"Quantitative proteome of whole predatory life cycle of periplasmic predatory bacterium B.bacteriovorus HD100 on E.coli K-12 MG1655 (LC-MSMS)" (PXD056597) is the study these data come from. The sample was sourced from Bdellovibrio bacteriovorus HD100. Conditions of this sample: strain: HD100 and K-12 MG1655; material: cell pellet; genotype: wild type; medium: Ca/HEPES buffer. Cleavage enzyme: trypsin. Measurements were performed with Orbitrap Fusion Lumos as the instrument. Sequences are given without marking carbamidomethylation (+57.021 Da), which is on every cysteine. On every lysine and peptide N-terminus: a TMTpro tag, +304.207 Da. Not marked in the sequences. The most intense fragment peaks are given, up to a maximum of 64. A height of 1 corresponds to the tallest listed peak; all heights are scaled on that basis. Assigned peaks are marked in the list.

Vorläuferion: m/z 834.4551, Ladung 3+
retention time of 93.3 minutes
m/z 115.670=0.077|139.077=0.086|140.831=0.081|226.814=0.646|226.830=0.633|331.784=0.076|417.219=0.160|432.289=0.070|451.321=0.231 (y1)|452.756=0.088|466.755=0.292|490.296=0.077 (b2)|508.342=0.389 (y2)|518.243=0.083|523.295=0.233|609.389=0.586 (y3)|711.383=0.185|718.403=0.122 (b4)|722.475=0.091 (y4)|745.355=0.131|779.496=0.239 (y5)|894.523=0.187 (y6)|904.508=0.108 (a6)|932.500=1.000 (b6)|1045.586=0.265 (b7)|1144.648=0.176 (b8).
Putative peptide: ANIDDVIVNYWDGLTGK
Confidence: 0.99
Elemental formula: C101[13C]14H179N23[15N]4O34
Cleavages seen: 11 of 16
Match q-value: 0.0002
Protein match: Uncharacterized protein (Bd2072, Q6MLE0)
Precursor neutral mass: 2500.343 Da